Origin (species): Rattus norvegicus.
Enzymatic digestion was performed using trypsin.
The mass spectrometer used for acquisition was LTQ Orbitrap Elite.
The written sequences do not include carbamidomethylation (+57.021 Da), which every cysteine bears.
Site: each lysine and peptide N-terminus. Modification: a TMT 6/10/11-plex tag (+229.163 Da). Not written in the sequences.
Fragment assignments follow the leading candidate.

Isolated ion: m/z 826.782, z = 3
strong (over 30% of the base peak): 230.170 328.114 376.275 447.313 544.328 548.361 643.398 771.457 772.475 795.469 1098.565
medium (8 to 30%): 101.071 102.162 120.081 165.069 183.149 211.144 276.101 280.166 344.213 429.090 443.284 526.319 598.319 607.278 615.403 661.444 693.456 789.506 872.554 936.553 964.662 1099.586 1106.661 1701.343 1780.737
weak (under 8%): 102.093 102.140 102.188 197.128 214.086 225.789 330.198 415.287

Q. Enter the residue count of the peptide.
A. 18 residues long.

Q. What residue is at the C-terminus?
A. K (lysine).

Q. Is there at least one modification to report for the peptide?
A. Yes, it carries oxidation on M13.

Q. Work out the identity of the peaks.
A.
771.457 b5
548.361 y3
376.275 y1
1098.565 b8
230.170 whole tag
447.313 y2
643.398 b4
544.328 b3
772.475 y5-NH3
328.114 PDD internal
661.444 y4
789.506 y5
183.149 PI-CO internal
443.284 b2
276.101 M[+15.9949]Q internal
120.081 imm. F
101.071 imm. Q
211.144 PI internal
344.213 b1
526.319 b3-H2O
615.403 a4
415.287 a2

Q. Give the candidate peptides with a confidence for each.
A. {"NVTVQPDDPISFM[+15.9949]QLTAK": "firm, 99%"}

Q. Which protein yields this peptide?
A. Coatomer subunit beta (Copb1, P23514), residues 662 to 679.

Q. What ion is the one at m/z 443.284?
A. mz=443.284; ion=b2; description=the first 2 residues (NV), charge 1+

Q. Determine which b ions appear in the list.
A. b1, b2, b3, b4, b5 and b8.